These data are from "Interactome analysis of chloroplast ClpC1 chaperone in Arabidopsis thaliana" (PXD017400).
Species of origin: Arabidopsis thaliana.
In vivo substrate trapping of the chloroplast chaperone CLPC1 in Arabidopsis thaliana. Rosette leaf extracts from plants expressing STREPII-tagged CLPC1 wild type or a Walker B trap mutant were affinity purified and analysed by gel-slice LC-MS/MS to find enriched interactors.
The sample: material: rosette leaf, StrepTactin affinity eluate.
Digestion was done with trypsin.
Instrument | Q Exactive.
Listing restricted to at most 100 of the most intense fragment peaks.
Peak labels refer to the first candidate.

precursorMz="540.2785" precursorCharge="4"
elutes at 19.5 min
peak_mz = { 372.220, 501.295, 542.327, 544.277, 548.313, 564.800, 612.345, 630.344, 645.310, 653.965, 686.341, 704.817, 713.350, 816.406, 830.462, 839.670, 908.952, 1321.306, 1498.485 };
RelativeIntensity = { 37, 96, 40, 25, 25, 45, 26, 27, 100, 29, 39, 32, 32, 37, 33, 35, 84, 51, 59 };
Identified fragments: 372.220 = y6^2, 501.295 = y4, 544.277 = y14^3, 612.345 = y5-H2O, 630.344 = y5, 830.462 = y7, 908.952 = y16^2
Candidate peptides:
1) VIEADSNIEKNDSLEPEKK - 90%
PTMs: none; Chemical formula: C91H152N24O36; Calculated monoisotopic mass: 2157.0801 Da; Precursor error: +2.2 ppm; Explained intensity: 39%; Bond coverage: 6 of 18; Observed mass: 2157.085 Da